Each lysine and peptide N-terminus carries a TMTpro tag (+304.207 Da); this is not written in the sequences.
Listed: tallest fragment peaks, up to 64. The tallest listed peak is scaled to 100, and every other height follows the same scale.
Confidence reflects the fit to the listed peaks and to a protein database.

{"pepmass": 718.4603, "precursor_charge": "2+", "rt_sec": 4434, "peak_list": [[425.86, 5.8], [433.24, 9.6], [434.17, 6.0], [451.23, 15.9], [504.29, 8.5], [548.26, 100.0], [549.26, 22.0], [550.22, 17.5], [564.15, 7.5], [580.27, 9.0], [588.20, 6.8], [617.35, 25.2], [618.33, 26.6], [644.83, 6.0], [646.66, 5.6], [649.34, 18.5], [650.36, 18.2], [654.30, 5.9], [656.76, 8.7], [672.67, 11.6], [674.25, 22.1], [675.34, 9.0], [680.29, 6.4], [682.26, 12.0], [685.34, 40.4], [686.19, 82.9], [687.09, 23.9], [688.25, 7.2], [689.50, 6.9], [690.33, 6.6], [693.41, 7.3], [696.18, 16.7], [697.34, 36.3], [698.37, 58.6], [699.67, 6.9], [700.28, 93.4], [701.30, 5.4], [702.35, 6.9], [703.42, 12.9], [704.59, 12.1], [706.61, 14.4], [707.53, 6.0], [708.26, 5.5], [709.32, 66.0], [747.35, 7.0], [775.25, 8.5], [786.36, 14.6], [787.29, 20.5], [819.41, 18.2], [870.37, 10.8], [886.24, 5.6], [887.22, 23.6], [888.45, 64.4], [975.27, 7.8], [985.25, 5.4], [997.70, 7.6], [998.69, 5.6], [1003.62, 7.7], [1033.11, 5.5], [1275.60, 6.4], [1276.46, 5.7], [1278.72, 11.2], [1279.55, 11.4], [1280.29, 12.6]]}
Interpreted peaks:
mz,ion
451.23,y1
548.26,y2
819.41,y5
1003.62,y7
504.29,b2
617.35,b3
674.25,b4
775.25,b5
888.45,b6
870.37,b6-18
747.35,a5
433.24,b1 or y1-18
709.32,p-18^2
549.26,y2+i
675.34,b4+i
Likeliest peptide: QALGTIPK
Match probability: 98%
Mods: only the fixed ones
Chemical formula: C53[13C]14H116N12[15N]4O17
Precursor error: +0.3 ppm
Backbone bonds with an ion: 7 of 7
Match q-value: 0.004
Source protein: Microspherule protein 1 (MCRS1, Q96EZ8)

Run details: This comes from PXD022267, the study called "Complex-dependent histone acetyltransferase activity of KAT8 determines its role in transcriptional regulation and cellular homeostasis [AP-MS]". Sample from Homo sapiens. The sample: strain: THP-1; material: cells, anti-FLAG immunoprecipitate; treatment: anti-FLAG pull-down; mixed bait: parental, FLAG-KANSL2, FLAG-KANSL3, FLAG-KAT8. Digestion was done with trypsin. Recorded with CID fragmentation (instrument: Orbitrap Fusion Lumos). The fragment scans are low resolution (about ±0.5 m/z).